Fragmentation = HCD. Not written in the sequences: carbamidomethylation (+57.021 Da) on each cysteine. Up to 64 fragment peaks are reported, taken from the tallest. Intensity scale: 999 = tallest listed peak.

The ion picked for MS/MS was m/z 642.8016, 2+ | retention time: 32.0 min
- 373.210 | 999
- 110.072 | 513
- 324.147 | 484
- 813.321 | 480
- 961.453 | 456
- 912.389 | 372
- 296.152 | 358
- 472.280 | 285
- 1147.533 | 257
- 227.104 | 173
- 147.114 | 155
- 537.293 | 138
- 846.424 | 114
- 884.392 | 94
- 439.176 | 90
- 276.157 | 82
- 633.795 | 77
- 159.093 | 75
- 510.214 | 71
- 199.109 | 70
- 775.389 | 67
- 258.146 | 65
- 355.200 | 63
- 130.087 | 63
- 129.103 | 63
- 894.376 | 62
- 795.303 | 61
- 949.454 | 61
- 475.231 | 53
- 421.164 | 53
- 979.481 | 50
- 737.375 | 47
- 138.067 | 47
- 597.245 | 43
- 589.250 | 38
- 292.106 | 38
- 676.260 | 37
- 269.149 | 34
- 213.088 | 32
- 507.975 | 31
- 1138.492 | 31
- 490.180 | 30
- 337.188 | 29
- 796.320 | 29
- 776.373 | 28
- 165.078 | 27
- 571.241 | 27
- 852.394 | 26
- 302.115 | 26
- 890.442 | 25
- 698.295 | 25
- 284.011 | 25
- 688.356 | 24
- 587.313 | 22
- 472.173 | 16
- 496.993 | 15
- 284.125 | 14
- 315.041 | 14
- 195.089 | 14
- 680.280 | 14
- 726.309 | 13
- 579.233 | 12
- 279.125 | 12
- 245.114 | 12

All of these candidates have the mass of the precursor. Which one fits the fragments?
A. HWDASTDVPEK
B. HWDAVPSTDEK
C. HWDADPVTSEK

Selected: A, HWDASTDVPEK. Matches (b and y ions) = 18 for A, 10 for B and 10 for C.

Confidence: near certain, 99%
Fragment assignments: 110.07 imm(H) | 129.10 y1-H2O | 130.09 y1-NH3 | 147.11 y1 | 159.09 imm(W) | 199.11 int PE-CO | 227.10 int PE | 258.15 y2-H2O | 276.16 y2 | 296.15 a2 | 302.12 int WD | 324.15 b2 | 355.20 y3-H2O | 373.21 y3 | 421.16 b3-H2O | 439.18 b3 | 472.28 y4 | 510.21 b4 | 579.23 b5-H2O | 587.31 y5 | 597.25 b5 | 633.80 parent-H2O++ | 680.28 b6-H2O | 688.36 y6 | 698.30 b6 | 775.39 y7 | 795.30 b7-H2O | 813.32 b7 | 846.42 y8 | 884.39 a8 | 894.38 b8-H2O | 912.39 b8 | 961.45 y9 | 1138.49 b10 | 1147.53 y10